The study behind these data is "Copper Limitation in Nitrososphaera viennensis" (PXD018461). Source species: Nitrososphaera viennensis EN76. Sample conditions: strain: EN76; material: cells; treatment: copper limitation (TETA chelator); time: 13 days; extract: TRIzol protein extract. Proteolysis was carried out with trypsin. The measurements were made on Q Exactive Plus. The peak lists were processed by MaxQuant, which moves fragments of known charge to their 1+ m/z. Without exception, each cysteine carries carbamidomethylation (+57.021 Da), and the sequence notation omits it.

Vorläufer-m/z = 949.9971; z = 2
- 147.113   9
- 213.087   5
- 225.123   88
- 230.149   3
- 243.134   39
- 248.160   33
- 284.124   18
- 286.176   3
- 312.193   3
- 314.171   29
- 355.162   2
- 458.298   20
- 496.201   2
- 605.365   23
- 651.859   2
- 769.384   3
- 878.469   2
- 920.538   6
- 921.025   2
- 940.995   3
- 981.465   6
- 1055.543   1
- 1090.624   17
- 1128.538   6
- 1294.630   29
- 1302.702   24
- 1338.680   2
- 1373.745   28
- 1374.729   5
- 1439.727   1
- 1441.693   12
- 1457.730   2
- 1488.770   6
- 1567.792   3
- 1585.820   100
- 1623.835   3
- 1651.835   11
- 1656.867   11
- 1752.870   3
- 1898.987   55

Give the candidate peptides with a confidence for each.
(+42.01)-TVAPDAPDLRTDFPITK - high, 99%

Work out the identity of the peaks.
  147.113 y1
  213.087 int. PD
  225.123 b2-H2O
  230.149 y2-H2O
  243.134 b2
  248.160 y2
  284.124 int. APD
  286.176 a3
  312.193 int. PIT
  314.171 b3
  355.162 int. APDA
  458.298 y4
  496.201 int. PDAPD
  605.365 y5
  651.859 y11++
  878.469 y16++
  940.995 precursor-H2O++
  1090.624 y9
  1294.630 b12
  1302.702 y11
  1373.745 y12
  1441.693 b13
  1488.770 y13
  1585.820 y14
  1623.835 a15
  1651.835 b15
  1656.867 y15
  1752.870 b16
  1898.987 precursor

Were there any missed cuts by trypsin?
Uncut after R10; total 1.

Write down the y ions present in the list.
y1, y2, y4, y5, y9, y11, y12, y13, y14, y15 and y16.

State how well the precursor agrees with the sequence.
The theoretical m/z is 949.9965, which gives an error of +0.6 ppm.

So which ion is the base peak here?
The ion y14 accounts for m/z 1585.820: the last 14 residues (PDAPDLRTDFPITK), charge 1+.